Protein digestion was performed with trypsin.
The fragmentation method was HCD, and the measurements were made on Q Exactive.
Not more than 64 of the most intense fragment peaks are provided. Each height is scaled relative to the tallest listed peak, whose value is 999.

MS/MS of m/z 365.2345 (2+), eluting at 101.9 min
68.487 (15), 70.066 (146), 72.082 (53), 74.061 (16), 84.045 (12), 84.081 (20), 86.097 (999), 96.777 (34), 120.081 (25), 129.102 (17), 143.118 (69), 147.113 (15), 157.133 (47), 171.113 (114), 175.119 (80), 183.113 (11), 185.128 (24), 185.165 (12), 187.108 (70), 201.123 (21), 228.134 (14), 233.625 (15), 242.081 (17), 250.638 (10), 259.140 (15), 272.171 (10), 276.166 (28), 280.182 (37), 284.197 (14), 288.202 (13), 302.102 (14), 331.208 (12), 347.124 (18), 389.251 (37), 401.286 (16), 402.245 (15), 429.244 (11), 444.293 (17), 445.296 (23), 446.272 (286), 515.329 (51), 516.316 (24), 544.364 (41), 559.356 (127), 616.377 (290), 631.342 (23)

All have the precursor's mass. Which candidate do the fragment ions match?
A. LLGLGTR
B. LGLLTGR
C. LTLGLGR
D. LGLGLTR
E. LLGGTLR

It's D: LGLGLTR. b and y ions matched to peaks: 5 for A, 7 for B, 4 for C, 9 for D and 6 for E.

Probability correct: 99%
Marked peaks: 74.061 -> imm. T; 86.097 -> imm. L/I; 143.118 -> a2; 171.113 -> b2; 175.119 -> y1; 228.134 -> internal-GLG; 259.140 -> y2-NH3; 276.166 -> y2; 280.182 -> y5(2+); 284.197 -> b3; 389.251 -> y3; 429.244 -> y4-NH3; 446.272 -> y4; 559.356 -> y5; 616.377 -> y6